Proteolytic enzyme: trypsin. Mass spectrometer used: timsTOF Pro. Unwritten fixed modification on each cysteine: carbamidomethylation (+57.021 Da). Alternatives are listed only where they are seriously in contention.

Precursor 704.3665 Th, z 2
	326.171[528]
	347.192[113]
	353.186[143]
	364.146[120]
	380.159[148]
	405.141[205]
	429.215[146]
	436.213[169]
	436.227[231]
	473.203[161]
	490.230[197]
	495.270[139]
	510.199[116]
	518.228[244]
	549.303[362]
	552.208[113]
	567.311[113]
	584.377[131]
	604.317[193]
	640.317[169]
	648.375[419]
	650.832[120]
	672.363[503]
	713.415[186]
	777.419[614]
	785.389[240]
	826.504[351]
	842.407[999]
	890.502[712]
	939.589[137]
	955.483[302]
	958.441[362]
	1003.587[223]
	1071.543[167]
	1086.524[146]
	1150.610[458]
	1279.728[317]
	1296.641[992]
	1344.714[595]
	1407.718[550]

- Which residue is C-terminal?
  Lysine, symbol K.

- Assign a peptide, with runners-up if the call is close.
  AGEM(ox)LLEVLAM(ox)AK
Probability: 0.99
Could also be: none in contention

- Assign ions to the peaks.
  436.227: y(4); 549.303: y(5); 648.375: y(6); 777.419: y(7); 890.502: y(8); 1003.587: y(9); 405.141: b(4); 518.228: b(5); 584.377: y(6)-CH4SO; 713.415: y(7)-CH4SO; 826.504: y(8)-CH4SO; 939.589: y(9)-CH4SO; 567.311: b(6)-CH4SO; 490.230: a(5); 672.363: parent-CH4SO++; 1407.718: parent

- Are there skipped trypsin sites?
  Missed cleavages: none.

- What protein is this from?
  Complement C3-like (LOC110514149, A0A8K9XYJ8, Oncorhynchus mykiss), residues 1000 to 1012; it is shared, with other genes numbering 2.

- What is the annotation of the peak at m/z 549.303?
  m/z 549.303 is labelled y(5), which refers to the last 5 residues (LAMAK), charge 1+.